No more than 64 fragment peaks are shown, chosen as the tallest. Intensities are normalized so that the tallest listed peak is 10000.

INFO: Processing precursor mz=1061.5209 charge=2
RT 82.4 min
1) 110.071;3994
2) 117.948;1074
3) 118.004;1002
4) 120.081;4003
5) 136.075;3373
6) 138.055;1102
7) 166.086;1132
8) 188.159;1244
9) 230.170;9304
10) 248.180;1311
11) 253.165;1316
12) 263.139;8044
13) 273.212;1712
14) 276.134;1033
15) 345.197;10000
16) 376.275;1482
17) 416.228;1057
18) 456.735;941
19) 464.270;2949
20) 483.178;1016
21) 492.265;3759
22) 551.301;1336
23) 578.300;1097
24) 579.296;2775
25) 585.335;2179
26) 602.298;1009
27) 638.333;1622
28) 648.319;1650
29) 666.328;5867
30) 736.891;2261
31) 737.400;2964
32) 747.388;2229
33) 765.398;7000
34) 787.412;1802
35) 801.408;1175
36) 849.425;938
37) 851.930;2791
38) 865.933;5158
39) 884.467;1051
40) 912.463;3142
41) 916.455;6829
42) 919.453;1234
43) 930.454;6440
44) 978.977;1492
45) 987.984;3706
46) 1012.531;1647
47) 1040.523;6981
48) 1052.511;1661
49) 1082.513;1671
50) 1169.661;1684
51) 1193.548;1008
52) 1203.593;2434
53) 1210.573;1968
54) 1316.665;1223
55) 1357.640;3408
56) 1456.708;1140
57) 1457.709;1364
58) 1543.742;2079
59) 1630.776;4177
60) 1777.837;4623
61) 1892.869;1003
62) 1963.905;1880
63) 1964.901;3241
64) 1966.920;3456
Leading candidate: (tmt)-DFSSVFQYLREEEPF
Certainty: almost certain
Modified residues: a TMT 6/10/11-plex tag on the N-terminus
Chemical formula: C96[13C]4H141N20[15N]O30
Calculated monoisotopic mass: 2121.0258 Da
Precursor error: +0.7 ppm
Explained intensity: 72%
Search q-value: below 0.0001
Source protein: 3-hydroxyisobutyrate dehydrogenase, mitochondrial (Hibadh, Q99L13)
Species: Mus musculus
Stretches of unproven order: none
Peak annotations:
1) 110.071;3994 "n/a"
2) 117.948;1074 "n/a"
3) 118.004;1002 "n/a"
4) 120.081;4003 "F immonium"
5) 136.075;3373 "Y immonium"
6) 138.055;1102 "n/a"
7) 166.086;1132 "y1"
8) 188.159;1244 "n/a"
9) 230.170;9304 "intact tag"
10) 248.180;1311 "n/a"
11) 253.165;1316 "n/a"
12) 263.139;8044 "y2"
13) 273.212;1712 "n/a"
14) 276.134;1033 "internal FQ"
15) 345.197;10000 "b1"
16) 376.275;1482 "n/a"
17) 416.228;1057 "n/a"
18) 456.735;941 "n/a"
19) 464.270;2949 "a2"
20) 483.178;1016 "n/a"
21) 492.265;3759 "b2"
22) 551.301;1336 "a3"
23) 578.300;1097 "n/a"
24) 579.296;2775 "b3"
25) 585.335;2179 "n/a"
26) 602.298;1009 "n/a"
27) 638.333;1622 "a4"
28) 648.319;1650 "b4-H2O"
29) 666.328;5867 "b4"
30) 736.891;2261 "b10²⁺"
31) 737.400;2964 "a5"
32) 747.388;2229 "b5-H2O"
33) 765.398;7000 "b5"
34) 787.412;1802 "n/a"
35) 801.408;1175 "b11²⁺"
36) 849.425;938 "n/a"
37) 851.930;2791 "n/a"
38) 865.933;5158 "b12²⁺"
39) 884.467;1051 "a6"
40) 912.463;3142 "b6"
41) 916.455;6829 "n/a"
42) 919.453;1234 "y7"
43) 930.454;6440 "b13²⁺"
44) 978.977;1492 "b14²⁺"
45) 987.984;3706 "n/a"
46) 1012.531;1647 "a7"
47) 1040.523;6981 "b7"
48) 1052.511;1661 "precursor-H2O²⁺"
49) 1082.513;1671 "y8"
50) 1169.661;1684 "n/a"
51) 1193.548;1008 "y9-NH3"
52) 1203.593;2434 "b8"
53) 1210.573;1968 "y9"
54) 1316.665;1223 "b9"
55) 1357.640;3408 "y10"
56) 1456.708;1140 "y11"
57) 1457.709;1364 "y11+i"
58) 1543.742;2079 "y12"
59) 1630.776;4177 "y13"
60) 1777.837;4623 "y14"
61) 1892.869;1003 "n/a"
62) 1963.905;1880 "n/a"
63) 1964.901;3241 "n/a"
64) 1966.920;3456 "n/a"

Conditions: The sample material stems from Mus musculus. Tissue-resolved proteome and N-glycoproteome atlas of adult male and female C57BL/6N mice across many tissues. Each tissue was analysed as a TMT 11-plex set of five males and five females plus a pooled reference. Sample conditions: strain: C57BL/6N; sex: male and female mixed in TMT set. enzyme=trypsin. Precursors were fragmented using HCD; instrument: Orbitrap Exploris 240.